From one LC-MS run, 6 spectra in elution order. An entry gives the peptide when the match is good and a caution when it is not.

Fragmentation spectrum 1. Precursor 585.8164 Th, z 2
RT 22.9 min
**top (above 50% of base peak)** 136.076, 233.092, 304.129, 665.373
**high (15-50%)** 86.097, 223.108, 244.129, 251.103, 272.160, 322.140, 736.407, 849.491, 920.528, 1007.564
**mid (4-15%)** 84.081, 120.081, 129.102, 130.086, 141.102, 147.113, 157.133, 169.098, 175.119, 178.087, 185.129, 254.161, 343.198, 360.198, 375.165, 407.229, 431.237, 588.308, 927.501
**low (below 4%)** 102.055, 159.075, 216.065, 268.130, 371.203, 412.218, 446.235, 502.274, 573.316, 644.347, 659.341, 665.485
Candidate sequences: {"YSALAPRPAPGA": 0.99}
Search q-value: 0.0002; Organism: Caulobacter vibrioides; Peptide ends: one end was not made by the enzyme
Peak identities:
  86.10 imm L/I
  136.08 imm Y
  141.10 internal AP-CO
  157.13 internal AL-CO
  159.08 internal SA
  169.10 internal AP
  185.13 internal AL
  223.11 a2
  233.09 b2-H2O
  244.13 y3
  251.10 b2
  254.16 internal PR
  272.16 internal SAL
  304.13 b3-H2O
  322.14 b3
  343.20 internal SALA
  360.20 y8-NH3^2+
  371.20 b7-H2O^2+
  412.22 y5
  665.37 y7
  736.41 y8
  849.49 y9
  920.53 y10
  927.50 b9
  1007.56 y11

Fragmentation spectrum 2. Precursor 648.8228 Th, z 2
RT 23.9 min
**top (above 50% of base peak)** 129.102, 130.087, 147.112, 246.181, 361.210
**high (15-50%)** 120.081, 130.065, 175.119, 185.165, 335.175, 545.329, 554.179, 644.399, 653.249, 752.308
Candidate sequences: {"NDKGDVVALDVK with an aluminium ion in place of three protons (+23.958 Da) (unlocalised)": 0.90}
Organism: Caulobacter vibrioides
Peak identities:
  129.10 y1-H2O
  130.09 y1-NH3
  147.11 y1
  246.18 y2
  361.21 y3
  545.33 y5
  554.18 b5
  644.40 y6
  653.25 b6
  752.31 b7

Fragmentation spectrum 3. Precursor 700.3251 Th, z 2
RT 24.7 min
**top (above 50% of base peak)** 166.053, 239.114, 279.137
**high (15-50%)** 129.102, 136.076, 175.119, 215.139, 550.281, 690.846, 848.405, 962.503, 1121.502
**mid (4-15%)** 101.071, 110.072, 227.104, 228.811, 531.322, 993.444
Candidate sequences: {"THPAWTGGNAQLM[Oxidation]": 0.85, "something else": 0.15}
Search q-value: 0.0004; Organism: Caulobacter vibrioides; Peptide ends: one end was not made by the enzyme
Peak identities:
  101.07 imm Q
  110.07 imm H
  166.05 y1
  215.14 y2-CH4SO
  239.11 b2
  279.14 y2
  993.44 b10
  1121.50 b11

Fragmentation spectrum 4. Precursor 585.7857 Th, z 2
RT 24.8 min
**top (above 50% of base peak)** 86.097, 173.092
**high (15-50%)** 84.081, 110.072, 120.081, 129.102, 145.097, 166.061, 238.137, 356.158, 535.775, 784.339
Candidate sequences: {"TATLEAVEHAE": 0.75, "something else": 0.25}
Peak identities:
  86.10 imm L/I
  110.07 imm H
  145.10 a2
  173.09 b2
  356.16 y3
  784.34 y7

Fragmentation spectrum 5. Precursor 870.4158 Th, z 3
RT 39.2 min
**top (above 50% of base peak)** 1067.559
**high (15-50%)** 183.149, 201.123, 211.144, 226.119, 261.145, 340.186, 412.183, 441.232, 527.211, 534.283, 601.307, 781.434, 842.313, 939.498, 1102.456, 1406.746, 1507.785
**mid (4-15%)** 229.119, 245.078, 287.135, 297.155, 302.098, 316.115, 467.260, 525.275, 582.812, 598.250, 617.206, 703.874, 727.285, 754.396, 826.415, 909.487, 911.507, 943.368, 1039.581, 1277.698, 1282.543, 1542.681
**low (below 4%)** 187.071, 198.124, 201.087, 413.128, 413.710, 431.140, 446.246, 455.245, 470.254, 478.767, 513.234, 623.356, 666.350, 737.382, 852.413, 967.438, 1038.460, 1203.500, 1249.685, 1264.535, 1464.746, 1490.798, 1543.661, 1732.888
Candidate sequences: {"SAQSARPQLQPIETPQADDAEDLE": 0.90}
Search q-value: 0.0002; Organism: Caulobacter vibrioides; Peptide ends: one end was not made by the enzyme
Peak identities:
  183.15 internal PI-CO
  187.07 internal AD
  198.12 internal PQ-CO
  201.09 internal AE
  201.12 internal DL-CO
  211.14 internal PI
  226.12 internal PQ
  229.12 internal DL
  245.08 internal ED
  261.15 y2
  287.14 b3
  297.16 internal PQA
  302.10 internal ADD
  316.12 internal DAE
  340.19 internal PIE
  412.18 internal PQAD
  413.71 b8^2+
  431.14 internal DDAE
  441.23 internal PIET
  467.26 internal PQLQ
  470.25 b9^2+
  525.28 b10-H2O^2+
  527.21 internal PQADD
  534.28 b10^2+
  582.81 b11^2+
  598.25 internal PQADDA
  601.31 b6
  666.35 internal PIETPQ
  703.87 b13^2+
  754.40 b14^2+
  826.42 b8
  911.51 a9
  939.50 b9
  1067.56 b10
  1102.46 y10
  1203.50 y11
  1277.70 b12
  1406.75 b13
  1507.79 b14
  1542.68 y14
  1732.89 b16

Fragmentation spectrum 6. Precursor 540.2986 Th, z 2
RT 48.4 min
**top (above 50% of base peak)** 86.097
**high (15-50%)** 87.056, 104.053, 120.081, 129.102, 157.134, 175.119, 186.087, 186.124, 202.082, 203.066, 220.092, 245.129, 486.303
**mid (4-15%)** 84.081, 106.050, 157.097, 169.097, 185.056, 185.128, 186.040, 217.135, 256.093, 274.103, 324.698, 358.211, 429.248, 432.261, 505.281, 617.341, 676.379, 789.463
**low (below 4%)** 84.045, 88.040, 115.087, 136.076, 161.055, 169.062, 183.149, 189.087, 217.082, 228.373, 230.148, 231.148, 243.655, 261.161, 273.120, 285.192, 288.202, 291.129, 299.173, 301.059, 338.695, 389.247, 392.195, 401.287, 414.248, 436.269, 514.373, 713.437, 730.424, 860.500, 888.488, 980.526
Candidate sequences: {"VGKFPFLANS": 0.99}
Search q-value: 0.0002; Organism: Caulobacter vibrioides; Peptide ends: one end was not made by the enzyme
Peak identities:
  84.08 imm K-NH3
  86.10 imm L/I
  87.06 imm N
  88.04 y1-H2O
  106.05 y1
  120.08 imm F
  129.10 a2
  157.10 b2
  157.13 internal LA-CO
  185.13 internal LA
  186.09 internal AN
  186.12 internal GK
  202.08 y2-H2O
  203.07 y2-NH3
  217.14 internal FP-CO
  220.09 y2
  245.13 internal FP
  261.16 internal FL
  273.12 y3-H2O
  274.10 y3-NH3
  285.19 b3
  291.13 y3
  299.17 internal LAN
  338.70 b6^2+
  358.21 internal PFL
  392.20 internal FPF
  414.25 b4-H2O
  429.25 internal PFLA
  432.26 b4
  505.28 internal FPFL
  676.38 b6
  789.46 b7
  860.50 b8
  980.53 y9

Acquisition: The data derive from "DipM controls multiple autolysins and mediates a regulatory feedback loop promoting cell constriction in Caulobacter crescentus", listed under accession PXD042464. Material from Caulobacter vibrioides was analysed. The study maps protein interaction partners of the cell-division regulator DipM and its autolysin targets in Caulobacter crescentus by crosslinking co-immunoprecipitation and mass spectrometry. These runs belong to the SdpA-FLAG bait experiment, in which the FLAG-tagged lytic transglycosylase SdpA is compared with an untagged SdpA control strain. Conditions of this sample: strain: NA1000 derivative; material: cells; extract: anti-FLAG co-immunoprecipitation after formaldehyde crosslinking. Cleavage enzyme: trypsin. Instrument: Q Exactive Plus; fragmentation: HCD.